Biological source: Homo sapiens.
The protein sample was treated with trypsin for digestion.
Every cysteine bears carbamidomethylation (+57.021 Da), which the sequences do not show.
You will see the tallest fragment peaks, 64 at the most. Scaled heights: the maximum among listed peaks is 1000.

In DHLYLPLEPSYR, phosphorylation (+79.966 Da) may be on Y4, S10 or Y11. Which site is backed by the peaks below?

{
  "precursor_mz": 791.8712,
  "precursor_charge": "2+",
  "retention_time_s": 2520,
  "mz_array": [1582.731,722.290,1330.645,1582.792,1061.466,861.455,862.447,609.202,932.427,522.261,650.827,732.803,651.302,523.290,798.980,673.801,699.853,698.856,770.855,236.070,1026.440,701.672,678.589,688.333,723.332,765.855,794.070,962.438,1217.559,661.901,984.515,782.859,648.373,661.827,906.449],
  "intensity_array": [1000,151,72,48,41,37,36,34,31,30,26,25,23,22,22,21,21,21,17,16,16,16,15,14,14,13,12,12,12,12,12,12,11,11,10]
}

Position of the modification: Y4. Written out: DHLY(ph)LPLEPSYR. Judged by b5 at 722.290, y7 at 861.455 and b8 at 1061.466, the fit is to Y4 and not to S10. Ion evidence (b5 at 722.290, y7 at 861.455 and b8 at 1061.466) fits Y4, not Y11.

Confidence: 99%
Annotated peaks: 522.261 y4, 651.302 y5, 861.455 y7, 1217.559 y9, 1330.645 y10, 609.202 b4, 722.290 b5, 932.427 b7, 1061.466 b8, 782.859 precursor-H2O²⁺, 1582.731 precursor